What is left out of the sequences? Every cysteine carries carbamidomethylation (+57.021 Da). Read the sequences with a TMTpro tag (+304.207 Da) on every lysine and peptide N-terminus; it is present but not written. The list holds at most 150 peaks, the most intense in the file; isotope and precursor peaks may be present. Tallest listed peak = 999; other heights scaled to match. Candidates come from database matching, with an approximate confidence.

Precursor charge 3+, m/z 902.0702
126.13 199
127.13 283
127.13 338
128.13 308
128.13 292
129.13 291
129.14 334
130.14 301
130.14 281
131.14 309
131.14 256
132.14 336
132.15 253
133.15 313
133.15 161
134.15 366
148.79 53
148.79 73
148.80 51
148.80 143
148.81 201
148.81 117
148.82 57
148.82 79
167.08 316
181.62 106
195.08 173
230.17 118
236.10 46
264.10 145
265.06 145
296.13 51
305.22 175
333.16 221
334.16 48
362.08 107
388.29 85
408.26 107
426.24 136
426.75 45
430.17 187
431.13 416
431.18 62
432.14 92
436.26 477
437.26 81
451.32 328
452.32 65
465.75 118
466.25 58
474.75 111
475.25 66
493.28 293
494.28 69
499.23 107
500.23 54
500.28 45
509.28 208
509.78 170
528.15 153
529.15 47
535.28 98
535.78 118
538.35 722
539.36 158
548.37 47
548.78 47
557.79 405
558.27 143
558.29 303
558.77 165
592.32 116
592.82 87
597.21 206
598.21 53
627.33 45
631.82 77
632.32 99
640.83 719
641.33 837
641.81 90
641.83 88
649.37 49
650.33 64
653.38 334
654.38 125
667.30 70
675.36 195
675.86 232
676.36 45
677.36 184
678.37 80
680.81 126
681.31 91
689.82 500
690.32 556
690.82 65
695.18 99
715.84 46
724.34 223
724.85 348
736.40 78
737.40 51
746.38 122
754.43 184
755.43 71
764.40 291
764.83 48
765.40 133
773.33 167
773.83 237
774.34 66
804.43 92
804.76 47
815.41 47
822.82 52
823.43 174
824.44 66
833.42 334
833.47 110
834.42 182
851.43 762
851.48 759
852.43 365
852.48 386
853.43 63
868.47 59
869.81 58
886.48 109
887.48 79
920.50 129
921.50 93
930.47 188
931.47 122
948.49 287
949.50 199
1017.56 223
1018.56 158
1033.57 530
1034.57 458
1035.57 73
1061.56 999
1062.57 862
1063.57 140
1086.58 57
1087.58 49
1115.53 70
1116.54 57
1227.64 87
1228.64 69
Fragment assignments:
451.32: y1 +K
538.35: y2 +S
653.38: y3 +D
754.43: y4 +T
851.48: y5 +P
426.24: y5²⁺
1115.53: y7 +PS[Phospho]
558.27: y7²⁺
436.26: b1 +M
493.28: b2 +G
677.36: b4 +PS
764.40: b5 +S
851.43: b6 +S
1061.56: b8 +PI
833.47: y5-H2O
920.50: y6-H3PO4
1017.56: y7-H3PO4
509.28: y7-H3PO4²⁺
773.33: y11-H3PO4²⁺
746.38: b5-H2O
833.42: b6-H2O
930.47: b7-H2O
1227.64: b10-H3PO4
408.26: a1
649.37: a4
736.40: a5
823.43: a6
1033.57: a8
265.06: int(PS[Phospho])
305.22: intact tag
126.13: reporter ion
127.13: reporter ion
127.13: reporter ion
128.13: reporter ion
128.13: reporter ion
129.13: reporter ion
129.14: reporter ion
130.14: reporter ion
130.14: reporter ion
131.14: reporter ion
131.14: reporter ion
132.14: reporter ion
132.15: reporter ion
133.15: reporter ion
133.15: reporter ion
134.15: reporter ion
426.75: y5²⁺+i
437.26: b1+i
452.32: y1+i
494.28: b2+i
509.78: y7-H3PO4²⁺+i
539.36: y2+i
558.77: y7²⁺+i
654.38: y3+i
678.37: b4+i
737.40: a5+i
755.43: y4+i
765.40: b5+i
773.83: y11-H3PO4²⁺+i
774.34: y11-H3PO4²⁺+2i
824.44: a6+i
834.42: b6-H2O+i
852.43: b6+i
852.48: y5+i
853.43: b6+2i
921.50: y6-H3PO4+i
931.47: b7-H2O+i
1018.56: y7-H3PO4+i
1034.57: a8+i
1035.57: a8+2i
1062.57: b8+i
1063.57: b8+2i
1116.54: y7+i
1228.64: b10-H3PO4+i
Proposed peptide: MGPSSSPIPS[Phospho]PS[Phospho]PS[Phospho]PTDSK (98%)
Modified residues: phosphorylation on S10, phosphorylation on S12 and phosphorylation on S14 | Calculated mass: 2703.1802 Da | Error: +3.2 ppm | Backbone bonds with an ion: 12 of 18 | From protein: Protein kinase C gamma type (Prkcg, P63318) | Organism: Mus musculus | Measured neutral mass: 2703.189 Da

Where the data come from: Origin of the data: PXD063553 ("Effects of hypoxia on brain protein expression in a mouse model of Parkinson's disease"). Organism: Mus musculus. Proteins were cut into peptides with trypsin. Fragmented by HCD.